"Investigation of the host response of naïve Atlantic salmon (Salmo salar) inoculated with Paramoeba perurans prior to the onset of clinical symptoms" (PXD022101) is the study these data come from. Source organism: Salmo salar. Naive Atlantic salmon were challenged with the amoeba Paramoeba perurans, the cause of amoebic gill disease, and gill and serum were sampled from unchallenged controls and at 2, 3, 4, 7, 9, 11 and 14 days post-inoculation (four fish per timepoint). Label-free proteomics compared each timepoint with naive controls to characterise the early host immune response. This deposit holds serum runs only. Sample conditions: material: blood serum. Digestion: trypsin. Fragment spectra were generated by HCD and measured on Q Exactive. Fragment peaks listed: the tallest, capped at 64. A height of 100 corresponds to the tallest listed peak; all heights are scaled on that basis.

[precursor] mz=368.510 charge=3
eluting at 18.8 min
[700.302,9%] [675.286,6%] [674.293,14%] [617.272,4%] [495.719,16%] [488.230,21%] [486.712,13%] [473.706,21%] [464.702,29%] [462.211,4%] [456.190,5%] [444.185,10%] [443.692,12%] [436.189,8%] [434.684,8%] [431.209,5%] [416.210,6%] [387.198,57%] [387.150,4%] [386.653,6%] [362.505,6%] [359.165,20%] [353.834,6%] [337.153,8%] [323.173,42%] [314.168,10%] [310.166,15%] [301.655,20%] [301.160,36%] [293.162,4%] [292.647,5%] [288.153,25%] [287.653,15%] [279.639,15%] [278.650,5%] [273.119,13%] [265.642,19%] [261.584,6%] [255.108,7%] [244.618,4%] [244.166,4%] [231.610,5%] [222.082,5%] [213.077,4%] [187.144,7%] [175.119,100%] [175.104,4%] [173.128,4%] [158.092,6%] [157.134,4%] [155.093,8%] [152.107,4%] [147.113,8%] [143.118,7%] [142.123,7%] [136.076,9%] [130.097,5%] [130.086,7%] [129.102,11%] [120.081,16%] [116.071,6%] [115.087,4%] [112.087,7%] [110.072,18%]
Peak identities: none
Putative peptide: unassigned
Precursor neutral mass: 1102.508 Da